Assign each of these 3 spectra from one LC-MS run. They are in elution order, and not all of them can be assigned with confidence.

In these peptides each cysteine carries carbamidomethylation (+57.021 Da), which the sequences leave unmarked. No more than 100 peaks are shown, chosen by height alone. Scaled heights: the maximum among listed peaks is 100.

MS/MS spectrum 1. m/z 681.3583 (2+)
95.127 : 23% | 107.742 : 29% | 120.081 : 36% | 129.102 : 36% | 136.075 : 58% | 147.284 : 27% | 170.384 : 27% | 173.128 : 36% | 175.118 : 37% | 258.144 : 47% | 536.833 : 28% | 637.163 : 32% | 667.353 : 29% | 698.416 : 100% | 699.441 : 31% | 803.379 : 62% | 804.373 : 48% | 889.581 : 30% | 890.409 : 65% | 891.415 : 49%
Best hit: no peptide assigned
Observed mass: 1360.702 Da

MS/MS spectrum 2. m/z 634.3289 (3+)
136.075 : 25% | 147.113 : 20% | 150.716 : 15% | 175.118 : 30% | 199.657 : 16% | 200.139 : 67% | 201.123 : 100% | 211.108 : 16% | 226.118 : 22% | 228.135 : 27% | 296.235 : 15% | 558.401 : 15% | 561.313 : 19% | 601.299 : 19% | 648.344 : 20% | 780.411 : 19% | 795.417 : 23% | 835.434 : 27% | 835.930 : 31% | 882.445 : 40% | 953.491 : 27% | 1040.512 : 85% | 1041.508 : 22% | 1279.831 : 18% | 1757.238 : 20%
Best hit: no confident match
Observed mass: 1899.965 Da

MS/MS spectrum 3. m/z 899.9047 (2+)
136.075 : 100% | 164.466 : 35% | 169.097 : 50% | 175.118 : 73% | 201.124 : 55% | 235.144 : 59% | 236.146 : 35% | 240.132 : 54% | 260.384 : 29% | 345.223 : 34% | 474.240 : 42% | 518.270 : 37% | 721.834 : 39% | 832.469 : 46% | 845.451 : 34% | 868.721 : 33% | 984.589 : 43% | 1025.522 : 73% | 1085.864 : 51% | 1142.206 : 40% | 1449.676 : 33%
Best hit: not identified
Observed mass: 1797.795 Da

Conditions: Species: Aspergillus brasiliensis CBS 101740. Recorded for this sample: strain: CBS 101740; material: conidia; treatment: pulsed light; dose: 1.24 J/cm2. For digestion, trypsin was used. Spectrometer: Q Exactive HF.